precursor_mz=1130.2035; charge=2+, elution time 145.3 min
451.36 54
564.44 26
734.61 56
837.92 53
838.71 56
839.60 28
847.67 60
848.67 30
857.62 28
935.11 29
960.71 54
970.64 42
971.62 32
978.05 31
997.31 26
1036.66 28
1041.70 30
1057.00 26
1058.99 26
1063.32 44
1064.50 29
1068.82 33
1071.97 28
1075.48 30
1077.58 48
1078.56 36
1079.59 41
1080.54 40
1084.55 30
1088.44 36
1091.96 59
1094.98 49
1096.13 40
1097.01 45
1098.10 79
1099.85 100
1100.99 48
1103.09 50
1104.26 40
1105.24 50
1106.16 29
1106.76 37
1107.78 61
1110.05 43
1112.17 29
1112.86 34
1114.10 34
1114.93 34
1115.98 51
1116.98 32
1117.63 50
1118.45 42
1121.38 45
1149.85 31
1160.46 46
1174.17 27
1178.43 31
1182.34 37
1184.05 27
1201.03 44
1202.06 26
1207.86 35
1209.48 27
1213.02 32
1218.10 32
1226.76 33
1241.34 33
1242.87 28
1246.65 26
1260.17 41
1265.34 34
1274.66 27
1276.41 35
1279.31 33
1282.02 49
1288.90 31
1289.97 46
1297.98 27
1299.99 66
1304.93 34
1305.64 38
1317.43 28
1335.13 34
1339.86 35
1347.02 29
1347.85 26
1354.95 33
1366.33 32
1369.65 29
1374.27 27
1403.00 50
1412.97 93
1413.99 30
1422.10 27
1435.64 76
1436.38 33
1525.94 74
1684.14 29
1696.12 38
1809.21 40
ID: (+304.21)-SALSGHLETVILGLLK(+304.21)
Probability: 99%
Mass error: +2.9 ppm | Share of listed intensity explained: 21% | Backbone bonds with an ion: 8 of 15 | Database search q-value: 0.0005 | Observed mass: 2258.392 Da
Peak annotations:
451.36: y1+
564.44: y2+
734.61: y4+
847.67: y5+
848.67: y5+ isotope
857.62: b6+
960.71: y6+
970.64: b7+
971.62: b7+ isotope
1121.38: parent-H2O++
1289.97: y9+
1403.00: y10+
1412.97: b11+
1413.99: b11+ isotope
1525.94: b12+
1684.14: y13+
1696.12: b14+
1809.21: b15+

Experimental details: The sample material stems from Homo sapiens. Proteins were digested with trypsin. The spectra come from Orbitrap Fusion, and fragmentation was by CID. Fragment m/z values are accurate only to about 0.5.